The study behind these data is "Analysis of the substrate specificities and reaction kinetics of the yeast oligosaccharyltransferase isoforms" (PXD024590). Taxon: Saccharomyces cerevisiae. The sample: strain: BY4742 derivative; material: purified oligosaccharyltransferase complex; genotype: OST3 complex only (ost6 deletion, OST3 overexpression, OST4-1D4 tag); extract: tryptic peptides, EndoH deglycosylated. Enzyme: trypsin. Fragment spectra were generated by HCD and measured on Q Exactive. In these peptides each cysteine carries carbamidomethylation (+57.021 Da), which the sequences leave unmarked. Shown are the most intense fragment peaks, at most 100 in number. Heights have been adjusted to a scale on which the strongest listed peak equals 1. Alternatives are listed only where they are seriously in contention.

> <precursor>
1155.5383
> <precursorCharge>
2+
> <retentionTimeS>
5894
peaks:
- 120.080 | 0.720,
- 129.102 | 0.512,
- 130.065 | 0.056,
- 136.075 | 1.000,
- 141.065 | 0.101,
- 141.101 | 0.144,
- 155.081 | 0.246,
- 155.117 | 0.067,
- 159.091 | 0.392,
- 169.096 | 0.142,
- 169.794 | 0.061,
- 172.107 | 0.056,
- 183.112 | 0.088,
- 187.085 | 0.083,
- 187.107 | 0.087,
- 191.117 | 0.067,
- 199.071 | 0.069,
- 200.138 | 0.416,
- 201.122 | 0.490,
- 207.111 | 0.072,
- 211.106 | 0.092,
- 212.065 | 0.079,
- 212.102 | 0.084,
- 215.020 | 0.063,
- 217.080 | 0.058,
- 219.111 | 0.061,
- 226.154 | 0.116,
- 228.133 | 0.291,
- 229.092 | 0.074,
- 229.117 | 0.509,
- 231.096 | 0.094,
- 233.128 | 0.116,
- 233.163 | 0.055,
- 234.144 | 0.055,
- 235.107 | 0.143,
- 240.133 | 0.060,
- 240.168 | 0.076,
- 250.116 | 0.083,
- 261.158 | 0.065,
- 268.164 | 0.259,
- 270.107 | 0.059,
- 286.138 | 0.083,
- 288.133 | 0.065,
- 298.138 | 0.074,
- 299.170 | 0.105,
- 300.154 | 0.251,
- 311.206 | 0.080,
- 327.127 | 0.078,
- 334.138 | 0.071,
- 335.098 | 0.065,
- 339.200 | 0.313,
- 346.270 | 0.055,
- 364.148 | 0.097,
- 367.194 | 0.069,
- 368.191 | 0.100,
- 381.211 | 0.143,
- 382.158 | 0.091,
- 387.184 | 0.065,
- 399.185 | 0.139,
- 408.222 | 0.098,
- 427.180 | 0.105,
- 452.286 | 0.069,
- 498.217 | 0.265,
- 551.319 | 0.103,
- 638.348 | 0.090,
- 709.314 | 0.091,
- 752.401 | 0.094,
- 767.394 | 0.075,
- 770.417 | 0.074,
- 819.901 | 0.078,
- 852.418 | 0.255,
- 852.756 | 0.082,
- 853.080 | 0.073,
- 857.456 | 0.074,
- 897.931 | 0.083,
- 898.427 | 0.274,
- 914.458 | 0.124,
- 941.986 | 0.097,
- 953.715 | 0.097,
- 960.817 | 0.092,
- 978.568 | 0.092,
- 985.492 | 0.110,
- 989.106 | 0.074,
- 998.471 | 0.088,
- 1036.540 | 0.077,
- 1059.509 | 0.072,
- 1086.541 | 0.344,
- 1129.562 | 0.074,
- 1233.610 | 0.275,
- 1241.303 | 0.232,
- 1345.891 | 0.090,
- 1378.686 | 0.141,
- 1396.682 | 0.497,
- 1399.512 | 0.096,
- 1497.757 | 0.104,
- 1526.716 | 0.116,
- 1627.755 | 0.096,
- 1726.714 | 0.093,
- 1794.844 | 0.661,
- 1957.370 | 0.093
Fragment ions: 120.080 [Imm-F], 129.102 [y1-H2O], 136.075 [Imm-Y], 141.101 [int. PA-CO], 169.096 [int. PA], 191.117 [int. AF-CO], 199.071 [int. SE-H2O], 201.122 [a2], 207.111 [int. FS-CO], 211.106 [b2-H2O], 217.080 [int. SE], 219.111 [int. AF], 229.117 [b2], 231.096 [int. TE], 233.163 [int. IF-CO], 234.144 [y2], 235.107 [int. FS], 261.158 [int. IF], 298.138 [int. EPA], 300.154 [b3], 364.148 [int. FES], 381.211 [y3], 387.184 [b4], 399.185 [int. EPAT], 498.217 [b5-H2O], 551.319 [y5], 638.348 [y6], 709.314 [int. PATEYF], 767.394 [y7], 897.931 [y16++], 914.458 [y8], 985.492 [y9], 1086.541 [y10], 1233.610 [y11], 1396.682 [y12], 1794.844 [y16]
Ranked matches:
  N[Deamidated]IASEPATEYFTAFESGIFSK - moderate